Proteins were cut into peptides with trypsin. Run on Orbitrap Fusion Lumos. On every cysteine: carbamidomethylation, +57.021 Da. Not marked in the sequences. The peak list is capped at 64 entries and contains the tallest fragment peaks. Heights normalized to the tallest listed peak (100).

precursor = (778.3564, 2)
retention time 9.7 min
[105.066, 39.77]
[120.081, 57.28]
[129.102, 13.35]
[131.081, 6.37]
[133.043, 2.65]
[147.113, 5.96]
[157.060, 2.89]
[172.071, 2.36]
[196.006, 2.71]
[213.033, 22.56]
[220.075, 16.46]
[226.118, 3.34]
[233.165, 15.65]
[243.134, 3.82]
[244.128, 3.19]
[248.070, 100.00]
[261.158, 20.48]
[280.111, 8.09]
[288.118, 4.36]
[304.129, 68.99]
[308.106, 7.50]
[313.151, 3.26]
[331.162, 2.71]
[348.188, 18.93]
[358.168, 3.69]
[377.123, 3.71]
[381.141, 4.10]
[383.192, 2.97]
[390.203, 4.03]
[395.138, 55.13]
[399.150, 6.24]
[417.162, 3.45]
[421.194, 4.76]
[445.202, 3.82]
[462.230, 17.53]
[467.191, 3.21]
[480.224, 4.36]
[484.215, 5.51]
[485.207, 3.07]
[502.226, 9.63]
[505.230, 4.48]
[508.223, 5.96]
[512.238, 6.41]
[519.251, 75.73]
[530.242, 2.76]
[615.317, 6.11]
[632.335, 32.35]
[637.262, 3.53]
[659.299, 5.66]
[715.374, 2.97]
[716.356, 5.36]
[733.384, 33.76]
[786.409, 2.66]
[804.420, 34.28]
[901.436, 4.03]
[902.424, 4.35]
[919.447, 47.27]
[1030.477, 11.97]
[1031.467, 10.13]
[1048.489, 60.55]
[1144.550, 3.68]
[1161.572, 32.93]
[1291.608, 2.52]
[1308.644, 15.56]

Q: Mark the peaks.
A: 120.081 [imm(F)]; 129.102 [y1-H2O]; 133.043 [imm(C(cam))]; 147.113 [y1]; 172.071 [int(GN)]; 220.075 [a2]; 243.134 [int(LE)]; 244.128 [y2-NH3]; 248.070 [b2]; 261.158 [y2]; 280.111 [int(CF-CO)]; 288.118 [int(DAT)]; 308.106 [int(CF)]; 331.162 [y3-NH3]; 348.188 [y3]; 377.123 [b3-H2O]; 390.203 [int(FLE)]; 395.138 [b3]; 417.162 [int(EDAT)]; 445.202 [y4-NH3]; 462.230 [y4]; 480.224 [a4]; 502.226 [y5-NH3]; 505.230 [int(FLED)]; 508.223 [b4]; 519.251 [y5]; 632.335 [y6]; 637.262 [b5]; 715.374 [y7-H2O]; 716.356 [y7-NH3]; 733.384 [y7]; 786.409 [y8-H2O]; 804.420 [y8]; 901.436 [y9-H2O]; 902.424 [y9-NH3]; 919.447 [y9]; 1030.477 [y10-H2O]; 1031.467 [y10-NH3]; 1048.489 [y10]; 1144.550 [y11-NH3]; 1161.572 [y11]; 1291.608 [y12-NH3]; 1308.644 [y12]

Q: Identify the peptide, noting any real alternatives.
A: {"SCFLEDATIGNSNK": "99%"}

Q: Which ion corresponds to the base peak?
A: The signal at m/z 248.070 corresponds to b2, namely the first 2 residues (SC), charge 1+.

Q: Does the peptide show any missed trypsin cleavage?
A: It has none.

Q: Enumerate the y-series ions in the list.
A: y1, y2, y3, y4, y5, y6, y7, y8, y9, y10, y11 and y12.

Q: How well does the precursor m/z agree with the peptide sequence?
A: The calculated m/z equals 778.3565; accordingly, the error equals -0.1 ppm.